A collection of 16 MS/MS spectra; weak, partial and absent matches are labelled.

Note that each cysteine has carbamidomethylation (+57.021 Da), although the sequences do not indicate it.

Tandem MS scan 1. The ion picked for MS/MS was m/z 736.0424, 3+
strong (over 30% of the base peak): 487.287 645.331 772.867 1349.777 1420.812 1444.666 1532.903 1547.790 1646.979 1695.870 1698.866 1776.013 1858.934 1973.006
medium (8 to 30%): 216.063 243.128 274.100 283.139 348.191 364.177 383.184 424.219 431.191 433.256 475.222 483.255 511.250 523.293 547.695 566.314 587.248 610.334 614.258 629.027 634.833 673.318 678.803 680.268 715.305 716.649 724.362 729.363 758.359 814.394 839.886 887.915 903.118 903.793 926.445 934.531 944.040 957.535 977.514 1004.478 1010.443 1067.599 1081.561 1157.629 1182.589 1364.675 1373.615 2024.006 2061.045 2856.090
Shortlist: {"FSLYFLAYEDKNDIPKDK": "90%"}
Formula: C104H152N22O31
Intensity explained: 20%
Observed mass: 2205.105 Da
Fragment assignments: 348.19 b3+, 487.29 y4+, 511.25 b4+, 957.54 y8+, 977.51 y16-H2O++, 1364.68 y11+, 1695.87 y14+, 1858.93 y15+

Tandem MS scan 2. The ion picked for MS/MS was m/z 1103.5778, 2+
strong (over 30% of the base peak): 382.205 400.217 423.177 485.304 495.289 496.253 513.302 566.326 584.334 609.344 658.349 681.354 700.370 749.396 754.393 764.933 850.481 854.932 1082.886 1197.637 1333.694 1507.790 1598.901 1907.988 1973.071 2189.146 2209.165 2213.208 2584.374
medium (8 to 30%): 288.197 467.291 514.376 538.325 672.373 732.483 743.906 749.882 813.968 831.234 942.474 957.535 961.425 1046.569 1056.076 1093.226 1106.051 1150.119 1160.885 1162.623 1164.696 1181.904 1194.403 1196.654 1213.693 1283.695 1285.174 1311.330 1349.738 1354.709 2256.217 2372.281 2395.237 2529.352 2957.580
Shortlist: {"GIQTLADPGSFDSNAFALLLR": "90%"}
Formula: C99H156N26O31
Intensity explained: 34%
Observed mass: 2205.141 Da
Fragment assignments: 382.21 b4-H2O+, 400.22 b4+, 485.30 a5+, 495.29 b5-H2O+, 513.30 b5+, 514.38 y4+, 566.33 b6-H2O+, 584.33 b6+, 681.35 b7-H2O+, 732.48 y6+, 754.39 y14++, 1507.79 y14+, 1907.99 y18+

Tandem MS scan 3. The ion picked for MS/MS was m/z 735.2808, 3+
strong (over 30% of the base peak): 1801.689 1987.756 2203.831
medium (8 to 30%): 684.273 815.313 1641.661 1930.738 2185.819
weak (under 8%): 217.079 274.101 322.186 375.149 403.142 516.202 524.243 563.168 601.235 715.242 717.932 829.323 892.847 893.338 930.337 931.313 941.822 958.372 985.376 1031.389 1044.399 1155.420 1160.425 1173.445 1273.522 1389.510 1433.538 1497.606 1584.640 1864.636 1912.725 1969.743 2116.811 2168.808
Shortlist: {"SEGECGSSHLETDMCSDFR": "99%"}
Formula: C85H130N26O37S3
Intensity explained: 92%
Observed mass: 2202.821 Da
Fragment assignments: 217.08 b2+, 274.10 b3+, 322.19 y2+, 375.15 a4+, 403.14 b4+, 516.20 y8++, 524.24 y4+, 563.17 b5+, 684.27 y5+, 815.31 y6+, 892.85 y15-NH3++, 930.34 y7+, 931.31 b9+, 941.82 b17++, 985.38 y17-H2O++, 1031.39 y8+, 1044.40 b10+, 1155.42 b11-H2O+, 1160.43 y9+, 1173.45 b11+, 1273.52 y10+, 1389.51 b13+, 1497.61 y12+, 1584.64 y13+, 1641.66 y14+, 1801.69 y15+, 1864.64 b17-H2O+, 1912.73 y16-H2O+, 1930.74 y16+, 1969.74 y17-H2O+, 1987.76 y17+, 2116.81 y18+, 2203.83 prec+

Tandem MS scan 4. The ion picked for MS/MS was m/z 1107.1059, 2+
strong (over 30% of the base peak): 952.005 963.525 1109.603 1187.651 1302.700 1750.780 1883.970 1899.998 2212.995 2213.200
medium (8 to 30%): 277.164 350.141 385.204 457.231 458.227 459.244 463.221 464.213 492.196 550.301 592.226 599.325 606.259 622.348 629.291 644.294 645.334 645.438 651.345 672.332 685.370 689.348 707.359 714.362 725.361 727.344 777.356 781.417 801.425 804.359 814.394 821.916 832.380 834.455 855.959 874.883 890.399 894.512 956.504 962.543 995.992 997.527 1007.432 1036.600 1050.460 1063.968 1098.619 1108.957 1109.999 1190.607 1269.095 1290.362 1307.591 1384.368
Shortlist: {"ISIPMGSLINPQPITTFQQK": "90%"}
Formula: C100H165N25O29S
Intensity explained: 22%
Observed mass: 2212.197 Da
Fragment assignments: 550.30 y4+, 599.33 b6+, 651.35 y5+, 781.42 b8-H2O+, 894.51 b9-H2O+, 962.54 y8+, 1187.65 y10+, 1900.00 y17+, 2213.20 prec+

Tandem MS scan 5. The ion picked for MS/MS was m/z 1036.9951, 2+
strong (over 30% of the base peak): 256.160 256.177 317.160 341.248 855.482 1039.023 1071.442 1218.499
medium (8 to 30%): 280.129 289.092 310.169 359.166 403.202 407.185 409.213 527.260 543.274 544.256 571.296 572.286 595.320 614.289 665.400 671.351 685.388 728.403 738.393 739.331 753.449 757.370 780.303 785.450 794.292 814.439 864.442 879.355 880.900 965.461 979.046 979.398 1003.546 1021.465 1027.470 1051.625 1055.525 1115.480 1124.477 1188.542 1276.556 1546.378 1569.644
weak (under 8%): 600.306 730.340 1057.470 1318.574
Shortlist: {"ALAIQCVVFNCSDGLDYK": "60%", "another sequence or form": "40%"}
Observed mass: 2071.976 Da
Fragment assignments: 407.19 y3-H2O+, 595.32 y5+, 738.39 b7-H2O+, 855.48 b8+, 1071.44 y9+, 1218.50 y10+

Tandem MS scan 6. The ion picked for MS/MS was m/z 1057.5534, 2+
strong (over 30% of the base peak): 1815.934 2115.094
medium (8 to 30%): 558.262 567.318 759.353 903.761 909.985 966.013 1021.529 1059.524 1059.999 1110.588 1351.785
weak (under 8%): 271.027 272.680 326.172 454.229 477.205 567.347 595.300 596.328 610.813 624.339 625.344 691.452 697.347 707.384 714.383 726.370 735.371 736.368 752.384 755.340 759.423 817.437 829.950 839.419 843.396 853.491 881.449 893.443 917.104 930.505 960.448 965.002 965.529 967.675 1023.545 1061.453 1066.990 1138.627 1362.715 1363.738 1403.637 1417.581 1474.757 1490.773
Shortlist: {"NALPDIQSSLATSGSSDLPLK": "90%"}
Formula: C90H152N24O34
Intensity explained: 28%
Observed mass: 2113.092 Da
Fragment assignments: 326.17 LPD internal, 454.23 PDIQ internal, 567.35 y5-H2O+, 624.34 b6+, 735.37 b7-NH3+, 752.38 b7+, 759.42 y7+, 839.42 b8+, 965.00 y19++, 1021.53 b10-H2O+, 1110.59 b11+, 1362.72 y14+, 1490.77 y15+, 1815.93 y18+

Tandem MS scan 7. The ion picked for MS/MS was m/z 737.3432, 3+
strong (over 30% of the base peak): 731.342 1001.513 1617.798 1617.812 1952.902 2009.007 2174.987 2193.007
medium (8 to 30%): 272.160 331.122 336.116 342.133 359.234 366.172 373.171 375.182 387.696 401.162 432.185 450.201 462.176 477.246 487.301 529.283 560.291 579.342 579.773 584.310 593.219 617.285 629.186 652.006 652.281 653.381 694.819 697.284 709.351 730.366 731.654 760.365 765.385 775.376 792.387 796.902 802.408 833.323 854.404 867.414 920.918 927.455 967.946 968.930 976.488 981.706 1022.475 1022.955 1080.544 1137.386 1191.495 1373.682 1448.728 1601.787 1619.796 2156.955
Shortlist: {"EQGYDPFKEDLNHLEGYR": "90%"}
Formula: C98H140N26O33
Intensity explained: 27%
Observed mass: 2209.008 Da
Fragment assignments: 336.12 GYD internal, 373.17 KED internal, 387.70 y6++, 593.22 b5+, 731.34 prec-H2O+++, 967.95 y16-H2O++, 1001.51 y8+, 1191.50 b10-H2O+, 1373.68 y11+, 1617.80 y13+, 1952.90 y16+

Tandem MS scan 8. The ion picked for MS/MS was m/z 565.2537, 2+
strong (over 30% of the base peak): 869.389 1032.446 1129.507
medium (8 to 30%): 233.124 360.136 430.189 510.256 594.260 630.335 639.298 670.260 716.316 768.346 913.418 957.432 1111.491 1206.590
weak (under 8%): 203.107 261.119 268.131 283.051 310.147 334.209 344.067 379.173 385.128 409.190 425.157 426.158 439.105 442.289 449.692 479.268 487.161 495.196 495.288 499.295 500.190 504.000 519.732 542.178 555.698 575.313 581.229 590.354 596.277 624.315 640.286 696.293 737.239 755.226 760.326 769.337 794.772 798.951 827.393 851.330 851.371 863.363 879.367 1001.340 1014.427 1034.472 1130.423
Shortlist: {"YPDFACQTK": "50%", "PYDFACQTK": "5%", "another sequence or form": "45%"}
Observed mass: 1128.493 Da
Fragment assignments (top candidate): 233.12 a2+, 261.12 b2+, 360.14 ACQ internal, 594.26 b5+, 851.37 y7-H2O+, 869.39 y7+

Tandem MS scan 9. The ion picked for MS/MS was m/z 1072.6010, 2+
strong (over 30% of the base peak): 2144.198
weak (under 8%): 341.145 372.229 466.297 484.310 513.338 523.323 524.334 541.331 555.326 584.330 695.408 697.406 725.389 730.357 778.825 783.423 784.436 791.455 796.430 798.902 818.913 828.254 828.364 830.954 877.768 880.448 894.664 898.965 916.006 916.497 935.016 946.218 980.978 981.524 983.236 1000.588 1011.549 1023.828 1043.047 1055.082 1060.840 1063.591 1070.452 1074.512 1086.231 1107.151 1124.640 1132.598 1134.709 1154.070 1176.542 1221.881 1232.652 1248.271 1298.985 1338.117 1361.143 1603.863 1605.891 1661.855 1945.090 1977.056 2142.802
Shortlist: {"TVLGIGPGPVELIDEVTGHLK": "90%"}
Formula: C97H162N24O30
Intensity explained: 56%
Observed mass: 2143.187 Da
Fragment assignments: 466.30 b5-H2O+, 484.31 b5+, 513.34 a6+, 523.32 b6-H2O+, 541.33 b6+, 555.33 y5+, 695.41 b8+, 725.39 y13++, 783.42 y7+, 830.95 y16++, 880.45 y8-H2O+, 916.01 y18++, 1011.55 y9+, 1063.59 prec-H2O++, 1124.64 y10+, 1603.86 y15+, 2144.20 prec+

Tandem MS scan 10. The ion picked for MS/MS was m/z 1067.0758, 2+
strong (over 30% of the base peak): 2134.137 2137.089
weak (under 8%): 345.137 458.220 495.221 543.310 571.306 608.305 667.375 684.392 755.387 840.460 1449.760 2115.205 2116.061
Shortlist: {"SQEILIPTHFFIVLTSCK": "90%"}
Formula: C99H157N23O27S
Intensity explained: 17%
Observed mass: 2132.137 Da
Fragment assignments: 345.14 b3+, 458.22 b4+, 495.22 y4+, 543.31 a5+, 571.31 b5+, 608.31 y5+, 667.38 b6-NH3+, 684.39 b6+, 1449.76 y12+

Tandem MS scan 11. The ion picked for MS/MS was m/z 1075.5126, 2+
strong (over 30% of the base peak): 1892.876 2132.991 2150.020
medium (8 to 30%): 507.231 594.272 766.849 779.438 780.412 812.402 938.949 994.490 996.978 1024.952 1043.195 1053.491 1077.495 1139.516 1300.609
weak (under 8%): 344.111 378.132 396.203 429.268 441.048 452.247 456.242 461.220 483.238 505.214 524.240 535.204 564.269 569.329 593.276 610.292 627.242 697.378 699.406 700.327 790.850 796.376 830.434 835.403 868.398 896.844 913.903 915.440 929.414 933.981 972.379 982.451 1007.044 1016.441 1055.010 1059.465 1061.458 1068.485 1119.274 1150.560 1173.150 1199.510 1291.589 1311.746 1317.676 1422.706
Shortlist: {"ASVPTIQDQASAM[+15.9949]QLSQCAK": "90%"}
Formula: C87H148N26O33S2
Intensity explained: 37%
Observed mass: 2149.011 Da
Fragment assignments: 456.24 b5+, 569.33 b6+, 593.28 y5+, 697.38 b7+, 812.40 b8+, 994.49 b10-NH3+, 1139.52 y10+, 1892.88 y17+, 2150.02 prec+

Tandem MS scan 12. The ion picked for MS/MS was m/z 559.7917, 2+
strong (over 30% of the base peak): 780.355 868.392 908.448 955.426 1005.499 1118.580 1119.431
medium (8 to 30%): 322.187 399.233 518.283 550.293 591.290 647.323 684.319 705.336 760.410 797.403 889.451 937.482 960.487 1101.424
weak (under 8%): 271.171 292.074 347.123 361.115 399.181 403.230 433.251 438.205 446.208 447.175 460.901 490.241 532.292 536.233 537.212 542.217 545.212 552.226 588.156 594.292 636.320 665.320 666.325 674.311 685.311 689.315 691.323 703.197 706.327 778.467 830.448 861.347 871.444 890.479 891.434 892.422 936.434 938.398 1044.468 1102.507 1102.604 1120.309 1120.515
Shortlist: {"IPKDDLDFR": "98%"}
Formula: C50H79N13O16
Intensity explained: 44%
Observed mass: 1117.569 Da
Fragment assignments: 322.19 y2+, 446.21 y7-NH3++, 532.29 y4-H2O+, 550.29 y4+, 665.32 y5+, 684.32 PKDDLD internal, 780.36 y6+, 797.40 b7+, 908.45 y7+, 1005.50 y8+, 1118.58 prec+

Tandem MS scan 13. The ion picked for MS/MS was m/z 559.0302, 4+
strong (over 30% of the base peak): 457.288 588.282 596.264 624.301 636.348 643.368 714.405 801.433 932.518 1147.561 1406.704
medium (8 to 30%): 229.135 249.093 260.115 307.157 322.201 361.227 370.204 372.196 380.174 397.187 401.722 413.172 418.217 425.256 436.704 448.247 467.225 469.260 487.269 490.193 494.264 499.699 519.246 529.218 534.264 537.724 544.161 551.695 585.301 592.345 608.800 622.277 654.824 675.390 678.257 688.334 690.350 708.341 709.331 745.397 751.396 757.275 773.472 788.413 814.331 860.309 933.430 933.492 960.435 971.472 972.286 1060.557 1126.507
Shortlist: {"ASHVIQHCLEAWSAWGKPR": "90%"}
Formula: C100H149N31O26S
Intensity explained: 33%
Observed mass: 2232.092 Da
Fragment assignments: 457.29 y4+, 467.23 b8++, 469.26 WGKP internal, 494.26 y8++, 585.30 y10-H2O++, 588.28 b10++, 636.35 b6+, 643.37 y5+, 708.34 b12-NH3++, 714.41 y6+, 801.43 y7+, 933.43 b8+

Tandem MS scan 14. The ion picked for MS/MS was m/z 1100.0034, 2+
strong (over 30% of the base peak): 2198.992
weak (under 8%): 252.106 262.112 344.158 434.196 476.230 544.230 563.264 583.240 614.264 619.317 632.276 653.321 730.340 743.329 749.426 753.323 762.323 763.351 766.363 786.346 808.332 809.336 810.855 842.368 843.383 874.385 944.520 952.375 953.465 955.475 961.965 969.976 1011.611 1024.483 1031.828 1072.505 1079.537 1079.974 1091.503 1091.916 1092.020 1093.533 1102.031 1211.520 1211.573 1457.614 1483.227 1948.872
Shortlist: {"NHYQAEVFSVNFAESEEAK": "90%"}
Formula: C97H139N25O34
Intensity explained: 61%
Observed mass: 2197.992 Da
Fragment assignments: 252.11 b2+, 476.23 y4+, 563.26 y5+, 614.26 b5+, 763.35 y7+, 842.37 b7+, 1091.50 prec-NH3++, 2198.99 prec+

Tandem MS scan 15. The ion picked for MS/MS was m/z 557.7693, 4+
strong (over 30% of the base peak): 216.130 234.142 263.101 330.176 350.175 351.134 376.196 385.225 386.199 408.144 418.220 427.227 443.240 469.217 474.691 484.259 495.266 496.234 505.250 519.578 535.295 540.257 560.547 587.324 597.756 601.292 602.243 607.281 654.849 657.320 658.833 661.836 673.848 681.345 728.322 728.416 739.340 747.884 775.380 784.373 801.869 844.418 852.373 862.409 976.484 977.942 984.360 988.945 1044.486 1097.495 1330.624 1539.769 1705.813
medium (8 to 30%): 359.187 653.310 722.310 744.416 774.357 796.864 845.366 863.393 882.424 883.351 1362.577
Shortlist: {"EKQHLFDLTDRDSFFDSK": "90%"}
Formula: C99H146N26O33
Intensity explained: 20%
Observed mass: 2227.048 Da
Fragment assignments: 234.14 y2+, 386.20 b3+, 496.23 y4+, 505.25 b4-H2O+, 784.37 b13-H2O++, 796.86 y13++, 844.42 y14-H2O++, 845.37 y7+, 988.95 b16-H2O++, 1330.62 y11+, 1705.81 y14+

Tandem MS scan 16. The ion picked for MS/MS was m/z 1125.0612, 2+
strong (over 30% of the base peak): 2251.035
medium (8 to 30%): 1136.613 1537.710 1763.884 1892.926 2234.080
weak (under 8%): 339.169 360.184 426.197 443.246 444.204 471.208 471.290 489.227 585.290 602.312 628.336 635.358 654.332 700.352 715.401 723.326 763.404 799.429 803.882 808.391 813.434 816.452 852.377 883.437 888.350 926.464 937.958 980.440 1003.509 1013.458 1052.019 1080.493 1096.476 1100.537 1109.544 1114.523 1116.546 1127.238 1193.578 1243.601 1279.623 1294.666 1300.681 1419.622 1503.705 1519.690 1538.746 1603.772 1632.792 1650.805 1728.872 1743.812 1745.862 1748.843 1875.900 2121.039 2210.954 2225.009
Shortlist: {"LLSEYTENYPIYQSYLPR": "90%"}
Formula: C105H153N23O32
Intensity explained: 10%
Observed mass: 2248.108 Da
Fragment assignments: 443.25 b4+, 635.36 y5+, 763.40 y6+, 926.46 y7+, 1096.48 b9-NH3+, 1116.55 prec-NH3++, 1136.61 y9+

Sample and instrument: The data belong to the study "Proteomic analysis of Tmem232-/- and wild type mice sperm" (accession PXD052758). Species sampled: Mus musculus. enzyme=trypsin. MS used: timsTOF Pro. Processing: isotope clusters collapsed and converted to charge 1; other peaks left as measured.